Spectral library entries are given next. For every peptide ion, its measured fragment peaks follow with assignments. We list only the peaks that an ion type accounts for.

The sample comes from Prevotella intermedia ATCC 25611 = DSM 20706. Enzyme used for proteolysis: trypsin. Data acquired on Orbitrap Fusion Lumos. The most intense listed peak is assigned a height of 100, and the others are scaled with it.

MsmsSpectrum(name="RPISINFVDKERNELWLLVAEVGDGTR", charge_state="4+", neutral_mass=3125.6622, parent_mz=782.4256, m_z=[804.38, 1000.03, 903.45, 505.24, 1056.07, 733.35, 1042.57, 1112.62, 604.30, 333.19, 1016.54, 159.09, 999.53, 906.49, 120.08, 850.45, 704.39, 681.40, 175.12, 849.95, 828.47, 666.69, 742.42, 171.11, 448.22, 201.09, 201.12, 414.74, 927.54, 1162.15, 742.08, 1047.57, 715.33], h=[100, 58, 55, 51, 51, 48, 47, 39, 37, 36, 32, 32, 31, 31, 25, 21, 21, 20, 17, 17, 17, 15, 12, 10, 9, 8, 8, 8, 7, 7, 7, 7, 6], label=["y8+", "b16++ isotope", "y9+", "y5+", "b17++", "y7+", "b9+", "b18++", "y6+", "y3+", "y10+", "imm W", "b16++", "b15++", "imm F", "b14++ isotope", "b17+++", "b6+", "y1+", "b14++", "b7+", "b16+++", "b18+++ isotope", "int(VA)", "y4+", "int(AE)", "int(IS)", "b7++", "b8+", "b19++", "b18+++", "b17-NH3++", "y7-H2O+"])
Certainty: 99%

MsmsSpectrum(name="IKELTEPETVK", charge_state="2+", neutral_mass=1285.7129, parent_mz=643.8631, m_z=[129.10, 1045.54, 573.32, 587.32, 916.50, 803.41, 371.23, 242.19, 1027.53, 147.11, 347.23, 702.37, 240.13, 328.15, 578.81, 684.36, 353.22, 130.09, 310.14, 246.18, 427.22, 555.31, 1173.64, 484.31, 227.10, 714.40, 225.16, 578.32, 258.14, 326.17, 634.86, 898.49, 1041.54, 785.40, 215.14, 1140.61, 456.32, 243.13, 344.18, 1023.53, 585.36], h=[100, 65, 43, 33, 31, 28, 19, 18, 14, 9, 8, 8, 6, 6, 6, 4, 4, 3, 3, 3, 3, 3, 3, 3, 3, 3, 2, 2, 2, 2, 2, 2, 2, 2, 2, 1, 1, 1, 1, 1, 1], label=["y1-H2O+", "y9+", "y5+", "y10++", "y8+", "y7+", "b3+", "b2+", "y9-H2O+", "y1+", "y3+", "y6+", "int(KE-H2O)", "int(TEP)", "y10-NH3++", "y6-H2O+", "b3-H2O+", "y1-NH3+", "int(TEP-H2O)", "y2+", "int(PETV)", "y5-H2O+", "y10+", "b4+", "int(EP)", "b6+", "b2-NH3+", "y10-H2O++", "int(KE)", "int(ELT-H2O)", "p-H2O++", "y8-H2O+", "b9+", "y7-H2O+", "int(LT)", "b10+", "a4+", "int(EL)", "int(ELT)", "b9-H2O+", "b5+"])
Certainty: 99%